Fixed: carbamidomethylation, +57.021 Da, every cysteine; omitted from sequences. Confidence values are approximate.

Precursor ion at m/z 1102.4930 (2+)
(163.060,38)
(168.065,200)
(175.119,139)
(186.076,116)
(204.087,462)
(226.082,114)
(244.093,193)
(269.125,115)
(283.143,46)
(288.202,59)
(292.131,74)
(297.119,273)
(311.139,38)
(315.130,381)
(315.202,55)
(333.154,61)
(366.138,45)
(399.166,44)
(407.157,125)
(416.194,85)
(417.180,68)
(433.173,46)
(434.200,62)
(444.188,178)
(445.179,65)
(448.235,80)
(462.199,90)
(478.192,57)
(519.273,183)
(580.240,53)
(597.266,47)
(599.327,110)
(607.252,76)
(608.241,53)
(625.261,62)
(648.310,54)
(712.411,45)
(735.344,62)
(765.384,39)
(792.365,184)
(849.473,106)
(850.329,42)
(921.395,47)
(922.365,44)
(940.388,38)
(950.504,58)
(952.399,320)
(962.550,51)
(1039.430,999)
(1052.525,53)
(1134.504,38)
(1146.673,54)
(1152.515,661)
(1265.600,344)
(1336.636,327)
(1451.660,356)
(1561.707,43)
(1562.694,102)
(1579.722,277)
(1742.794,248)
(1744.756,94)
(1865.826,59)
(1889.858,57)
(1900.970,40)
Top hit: ENAFYQDALLSCGSEACLR
Conf.: confident, 99%
Calculated monoisotopic mass: 2202.9674 Da; Share of listed intensity explained: 75%; Cleavages seen: 17 of 18; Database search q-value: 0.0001; From protein: Vitellogenin domain-containing protein (DPMN_192633, A0A9D4BFA6)
Fragment ions:
(163.060,38) ?
(168.065,200) ?
(175.119,139) y1
(186.076,116) ?
(204.087,462) ?
(226.082,114) b2-H2O
(244.093,193) b2
(269.125,115) ?
(283.143,46) int. FY-CO
(288.202,59) y2
(292.131,74) int. YQ
(297.119,273) b3-H2O
(311.139,38) int. FY
(315.130,381) b3
(315.202,55) ?
(333.154,61) int. NAF
(366.138,45) ?
(399.166,44) ?
(407.157,125) int. YQD
(416.194,85) ?
(417.180,68) ?
(433.173,46) ?
(434.200,62) a4
(444.188,178) b4-H2O
(445.179,65) ?
(448.235,80) y3
(462.199,90) b4
(478.192,57) int. YQDA
(519.273,183) y4
(580.240,53) ?
(597.266,47) a5
(599.327,110) ?
(607.252,76) b5-H2O
(608.241,53) b5-NH3
(625.261,62) b5
(648.310,54) y5
(712.411,45) ?
(735.344,62) y6
(765.384,39) ?
(792.365,184) y7
(849.473,106) ?
(850.329,42) b7-H2O
(921.395,47) ?
(922.365,44) b8-NH3
(940.388,38) ?
(950.504,58) ?
(952.399,320) y8
(962.550,51) ?
(1039.430,999) y9
(1052.525,53) ?
(1134.504,38) y10-H2O
(1146.673,54) ?
(1152.515,661) y10
(1265.600,344) y11
(1336.636,327) y12
(1451.660,356) y13
(1561.707,43) y14-H2O
(1562.694,102) y14-NH3
(1579.722,277) y14
(1742.794,248) y15
(1744.756,94) ?
(1865.826,59) ?
(1889.858,57) y16
(1900.970,40) ?

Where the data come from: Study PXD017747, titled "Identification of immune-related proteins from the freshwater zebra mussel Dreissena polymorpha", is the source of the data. This sample is of Dreissena polymorpha origin. Hemolymph centrifuged into hemocytes (Tri-reagent extraction) and plasma (acetone precipitation); short SDS-PAGE migration, single band, trypsin digestion; nanoLC C18 90 min gradient, Q Exactive HF data-dependent Top20, spectral counting. The digestion used trypsin. Analysis was carried out on Q Exactive HF.